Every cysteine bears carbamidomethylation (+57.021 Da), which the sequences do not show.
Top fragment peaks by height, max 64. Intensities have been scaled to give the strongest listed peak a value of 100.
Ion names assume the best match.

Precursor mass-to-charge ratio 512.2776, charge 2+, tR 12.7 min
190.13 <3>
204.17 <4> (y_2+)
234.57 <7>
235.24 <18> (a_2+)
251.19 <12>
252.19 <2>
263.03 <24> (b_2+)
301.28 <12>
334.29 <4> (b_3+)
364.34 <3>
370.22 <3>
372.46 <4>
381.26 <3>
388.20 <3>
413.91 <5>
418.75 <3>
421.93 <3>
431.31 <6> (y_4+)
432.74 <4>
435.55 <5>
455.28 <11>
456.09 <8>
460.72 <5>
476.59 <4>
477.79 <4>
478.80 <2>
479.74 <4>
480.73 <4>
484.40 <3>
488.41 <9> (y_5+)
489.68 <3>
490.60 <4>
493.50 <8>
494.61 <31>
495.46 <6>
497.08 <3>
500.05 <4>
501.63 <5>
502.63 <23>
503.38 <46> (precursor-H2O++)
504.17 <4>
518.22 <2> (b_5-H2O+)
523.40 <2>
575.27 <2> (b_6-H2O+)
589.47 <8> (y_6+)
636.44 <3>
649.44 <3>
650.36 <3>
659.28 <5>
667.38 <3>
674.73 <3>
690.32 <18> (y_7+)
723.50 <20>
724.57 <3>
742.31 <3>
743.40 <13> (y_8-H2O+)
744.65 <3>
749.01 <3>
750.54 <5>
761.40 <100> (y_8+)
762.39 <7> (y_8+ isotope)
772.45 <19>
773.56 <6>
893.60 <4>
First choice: YVATTGVQGK
Chance of being right: 0.99
PTMs: none; Elemental formula: C45H74N12O15; Calculated mass: 1022.5397 Da; Precursor mass error: +1.0 ppm; Cleavages seen: 6 of 9; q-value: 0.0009; Observed mass: 1022.541 Da; Order taken from the database: Y1-V2, V7-Q8, G9-K10

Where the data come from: Conditions of this sample: organism: Thraustochytrium sp; strain: ATCC 26185; material: cells; treatment: NaCl 0 g/L. Protease for the digest: trypsin. Acquired with CID fragmentation. Low-resolution MS/MS; allow 0.5 m/z on fragment masses.